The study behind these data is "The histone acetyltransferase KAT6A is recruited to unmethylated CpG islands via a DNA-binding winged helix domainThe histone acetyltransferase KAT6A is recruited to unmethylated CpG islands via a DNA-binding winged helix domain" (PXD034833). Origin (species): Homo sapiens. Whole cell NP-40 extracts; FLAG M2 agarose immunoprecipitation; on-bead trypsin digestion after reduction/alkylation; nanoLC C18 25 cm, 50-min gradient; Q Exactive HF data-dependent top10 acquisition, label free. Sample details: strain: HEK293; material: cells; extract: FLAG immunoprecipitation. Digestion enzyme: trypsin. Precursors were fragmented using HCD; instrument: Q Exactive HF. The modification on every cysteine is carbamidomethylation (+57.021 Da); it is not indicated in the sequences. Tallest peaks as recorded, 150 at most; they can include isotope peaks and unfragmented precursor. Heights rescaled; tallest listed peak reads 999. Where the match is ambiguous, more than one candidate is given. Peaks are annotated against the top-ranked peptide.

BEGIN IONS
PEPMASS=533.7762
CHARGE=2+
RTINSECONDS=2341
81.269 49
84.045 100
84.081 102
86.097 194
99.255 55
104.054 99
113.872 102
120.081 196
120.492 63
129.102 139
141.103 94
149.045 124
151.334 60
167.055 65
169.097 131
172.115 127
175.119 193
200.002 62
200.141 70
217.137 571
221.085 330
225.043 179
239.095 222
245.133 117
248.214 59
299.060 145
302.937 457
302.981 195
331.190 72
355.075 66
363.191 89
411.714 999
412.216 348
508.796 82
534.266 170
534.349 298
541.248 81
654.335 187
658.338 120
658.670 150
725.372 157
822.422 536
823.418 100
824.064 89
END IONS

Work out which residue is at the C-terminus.
Arginine (R).

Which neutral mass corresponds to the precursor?
A neutral mass of 1065.538 Da follows from (m/z − 1.00728) × 2.

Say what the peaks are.
86.097 -> immonium L/I, 104.054 -> immonium M, 141.103 -> int. PA-CO, 169.097 -> int. PA, 175.119 -> y1, 217.137 -> a2, 245.133 -> b2, 363.191 -> y6++, 411.714 -> y7++, 412.216 -> y7++ M+1, 541.248 -> y4, 654.335 -> y5, 725.372 -> y6, 822.422 -> y7, 823.418 -> y7 M+1

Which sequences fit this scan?
1) MLPALNHDR: 99%